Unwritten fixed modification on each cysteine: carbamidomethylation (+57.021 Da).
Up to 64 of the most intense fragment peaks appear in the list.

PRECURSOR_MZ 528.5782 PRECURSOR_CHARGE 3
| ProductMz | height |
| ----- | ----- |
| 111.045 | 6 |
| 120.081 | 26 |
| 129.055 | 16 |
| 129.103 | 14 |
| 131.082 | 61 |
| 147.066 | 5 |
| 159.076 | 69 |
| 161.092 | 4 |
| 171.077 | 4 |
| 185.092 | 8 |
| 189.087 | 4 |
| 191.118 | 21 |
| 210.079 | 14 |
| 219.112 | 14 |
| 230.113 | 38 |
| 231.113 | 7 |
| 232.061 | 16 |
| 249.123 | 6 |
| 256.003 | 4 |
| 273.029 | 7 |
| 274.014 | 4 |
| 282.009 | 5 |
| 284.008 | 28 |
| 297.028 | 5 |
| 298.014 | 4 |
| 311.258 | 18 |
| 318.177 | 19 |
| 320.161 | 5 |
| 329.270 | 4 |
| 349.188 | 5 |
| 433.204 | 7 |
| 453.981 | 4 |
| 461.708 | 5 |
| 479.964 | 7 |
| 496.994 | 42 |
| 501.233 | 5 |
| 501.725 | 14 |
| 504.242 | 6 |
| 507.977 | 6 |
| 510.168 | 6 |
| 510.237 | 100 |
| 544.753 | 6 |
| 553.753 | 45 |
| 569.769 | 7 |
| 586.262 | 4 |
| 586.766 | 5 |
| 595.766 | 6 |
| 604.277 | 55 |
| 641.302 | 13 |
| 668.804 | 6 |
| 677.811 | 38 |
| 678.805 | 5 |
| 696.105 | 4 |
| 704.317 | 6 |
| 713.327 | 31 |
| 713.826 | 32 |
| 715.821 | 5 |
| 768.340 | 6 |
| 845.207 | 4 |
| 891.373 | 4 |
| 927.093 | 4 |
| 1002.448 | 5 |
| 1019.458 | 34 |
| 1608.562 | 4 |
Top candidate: SAAFTSPGSHHAN[+0.9840]GNK - 98%
Monoisotopic mass: 1582.7124 Da
Protein match: Vasculin-like protein 1 (GPBP1L1, Q9HC44)
Precursor neutral mass: 1582.713 Da
Order taken from the database: S1-A2, G8-H10, N15-K16
Identified fragments:
- immonium F, 120.081
- y1-H2O, 129.103
- y2 2+, 131.082
- b2, 159.076
- int TS-CO, 161.092
- int TS-H2O, 171.077
- int SP, 185.092
- int TS, 189.087
- int AF-CO, 191.118
- int AF, 219.112
- b3, 230.113
- int FT-H2O, 231.113
- int FT, 249.123
- y3, 318.177
- int AFT, 320.161
- y4, 433.204
- y9 2+, 461.708
- y10-H2O 2+, 501.233
- y10-NH3 2+, 501.725
- y5, 504.242
- y10 2+, 510.237
- y11 2+, 553.753
- y12-NH3 2+, 595.766
- y12 2+, 604.277
- y6, 641.302
- y13-H2O 2+, 668.804
- y13 2+, 677.811
- y14-H2O 2+, 704.317
- y14 2+, 713.327
- y14 2+ M+1, 713.826
- y10-NH3, 1002.448
- y10, 1019.458

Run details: The sample derives from Homo sapiens. Precursors were fragmented using HCD.